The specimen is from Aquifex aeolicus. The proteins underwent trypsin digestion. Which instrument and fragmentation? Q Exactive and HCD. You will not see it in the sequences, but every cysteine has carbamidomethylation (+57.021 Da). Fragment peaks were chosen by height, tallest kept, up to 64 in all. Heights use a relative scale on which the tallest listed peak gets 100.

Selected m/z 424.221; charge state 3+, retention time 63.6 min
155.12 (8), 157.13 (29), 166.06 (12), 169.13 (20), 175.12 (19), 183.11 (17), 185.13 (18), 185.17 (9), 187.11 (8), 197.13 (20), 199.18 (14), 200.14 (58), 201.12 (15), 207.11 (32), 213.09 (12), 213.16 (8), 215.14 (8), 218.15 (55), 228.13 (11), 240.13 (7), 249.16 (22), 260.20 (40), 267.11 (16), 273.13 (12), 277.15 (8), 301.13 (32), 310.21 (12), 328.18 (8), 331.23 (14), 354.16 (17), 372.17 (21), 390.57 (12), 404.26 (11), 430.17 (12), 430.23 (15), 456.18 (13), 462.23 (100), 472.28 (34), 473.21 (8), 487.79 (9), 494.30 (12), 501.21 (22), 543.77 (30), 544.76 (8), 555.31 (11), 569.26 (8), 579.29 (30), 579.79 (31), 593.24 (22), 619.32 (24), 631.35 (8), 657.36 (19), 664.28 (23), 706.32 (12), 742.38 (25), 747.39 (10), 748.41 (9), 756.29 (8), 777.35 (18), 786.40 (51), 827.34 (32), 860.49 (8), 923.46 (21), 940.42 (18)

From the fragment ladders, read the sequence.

The precursor at m/z 424.221 with charge 3+ has a neutral mass of 1269.641 Da.

Stepping through the y ions from the C-terminus, beginning from water plus a proton (19.018):
y2 218.15: +199.13 = a gap that could be A + K
y3 331.23: +113.08 = L/I
y4 494.30: +163.07 = Y
y5 657.36: +163.06 = Y
y6 786.40: +129.04 = E
y7 923.46: +137.06 = H
Subtract the last y ion from the whole peptide (MH+): 347.19 = a gap that this step does not resolve

b series, N-terminal end first, starting from the mass of a proton (1.007):
b2 185.13: +184.12 = a gap that could be A + L/I
b ion 777.35: +592.22 = a gap that this step does not resolve
b ion 940.42: +163.07 = Y
Spacing between the final b ion and MH+ minus water: 312.22 = a mass that would fit R + R

b 185.13 plus y 923.46 differs from the neutral mass plus two protons by 163.07 = Y

Reading, N- to C-terminus: (184.12 Da)YHEYYL(199.13 Da) (unresolved stretches are given as masses). L stands for leucine or isoleucine, which have the same mass.

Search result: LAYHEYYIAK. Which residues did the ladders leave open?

Gap 184.12 -> LA (184.121)
Gap 199.13 -> AK (199.132)
Peptide mass: 1269.639 Da (calculated).

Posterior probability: 99%
Annotation: 157.13 is a2; 185.13 is b2; 200.14 is y2-H2O; 201.12 is y2-NH3; 218.15 is y2; 331.23 is y3; 372.17 is int AYH; 430.17 is int YHE; 456.18 is int EYY; 462.23 is y7++; 494.30 is y4; 501.21 is int AYHE; 543.77 is y8++; 569.26 is int EYYI; 579.29 is y9++; 579.79 is y9++ M+1; 593.24 is int YHEY; 657.36 is y5; 777.35 is b6; 786.40 is y6; 923.46 is y7; 940.42 is b7